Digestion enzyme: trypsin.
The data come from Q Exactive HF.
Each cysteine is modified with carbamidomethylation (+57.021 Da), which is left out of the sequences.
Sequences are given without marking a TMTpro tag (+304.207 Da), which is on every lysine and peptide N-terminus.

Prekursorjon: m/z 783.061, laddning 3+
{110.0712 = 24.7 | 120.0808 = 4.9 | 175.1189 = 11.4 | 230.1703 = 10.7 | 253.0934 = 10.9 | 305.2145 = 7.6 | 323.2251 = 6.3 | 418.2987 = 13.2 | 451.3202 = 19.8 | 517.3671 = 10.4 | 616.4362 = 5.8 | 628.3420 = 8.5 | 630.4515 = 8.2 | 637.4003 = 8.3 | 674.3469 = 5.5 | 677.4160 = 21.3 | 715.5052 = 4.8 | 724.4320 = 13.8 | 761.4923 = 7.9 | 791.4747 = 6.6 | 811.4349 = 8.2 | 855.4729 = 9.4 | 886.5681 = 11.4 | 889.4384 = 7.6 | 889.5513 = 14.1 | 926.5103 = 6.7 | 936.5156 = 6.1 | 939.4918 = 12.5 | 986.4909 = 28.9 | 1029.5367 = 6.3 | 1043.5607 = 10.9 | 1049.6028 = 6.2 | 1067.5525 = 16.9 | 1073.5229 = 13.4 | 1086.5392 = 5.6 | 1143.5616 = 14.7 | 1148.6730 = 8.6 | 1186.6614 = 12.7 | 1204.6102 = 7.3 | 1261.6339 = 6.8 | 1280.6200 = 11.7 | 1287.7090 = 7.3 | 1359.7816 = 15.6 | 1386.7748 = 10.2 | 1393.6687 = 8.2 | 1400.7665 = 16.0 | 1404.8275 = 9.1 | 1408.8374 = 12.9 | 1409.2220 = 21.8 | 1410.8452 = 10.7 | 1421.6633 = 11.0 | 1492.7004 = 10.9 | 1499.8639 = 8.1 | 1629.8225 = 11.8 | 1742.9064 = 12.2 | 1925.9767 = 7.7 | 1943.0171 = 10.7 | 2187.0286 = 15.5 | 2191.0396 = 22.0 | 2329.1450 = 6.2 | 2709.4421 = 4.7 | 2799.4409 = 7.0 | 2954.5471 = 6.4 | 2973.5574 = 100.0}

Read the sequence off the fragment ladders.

The 3+ precursor ion, m/z 783.061, has neutral mass 2346.161 Da.

Series: y; read from: C-terminus; start: water plus a proton (19.018):
y1 451.3202: +432.3024 = K(+304.21)
y2 637.4003: +186.0801 = W
y3 724.4320: +87.0317 = S
y4 855.4729: +131.0409 = M
y5 926.5103: +71.0374 = A
y6 1086.5392: +160.0289 = C(+57.02)
y7 1143.5616: +57.0224 = G
y8 1280.6200: +137.0584 = H
MH+ - last y ion: 1066.55 = an unassigned stretch

For the b series, read from the N-terminus and start from a proton (1.007):
b1 418.2987: +417.2914 = L/I with the terminal +304.21
b(n) 811.4349: +393.1362 = an unassigned stretch
b(n) 939.4918: +128.0569 = Q
b(n) 1067.5525: +128.0607 = Q
b(n) 1204.6102: +137.0577 = H
b(n) 1261.6339: +57.0237 = G
b(n) 1421.6633: +160.0294 = C(+57.02)
b(n) 1492.7004: +71.0371 = A

These steps get as far as L[gap 393.1362]QQHGCAMSWK, leaving the gaps open. I and L are not distinguished.

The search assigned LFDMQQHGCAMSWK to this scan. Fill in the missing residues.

393.1362 = FDM (calculated 393.136)
Total: 2346.157 Da calculated, 2346.161 Da from the precursor.

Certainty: 99%
Labelled peaks: 110.0712 immonium H | 120.0808 immonium F | 305.2145 tag ion | 418.2987 b1 | 451.3202 y1 | 637.4003 y2 | 724.4320 y3 | 811.4349 b4 | 855.4729 y4 | 926.5103 y5 | 939.4918 b5 | 1067.5525 b6 | 1086.5392 y6 | 1143.5616 y7 | 1204.6102 b7 | 1261.6339 b8 | 1280.6200 y8 | 1393.6687 a9 | 1421.6633 b9 | 1492.7004 b10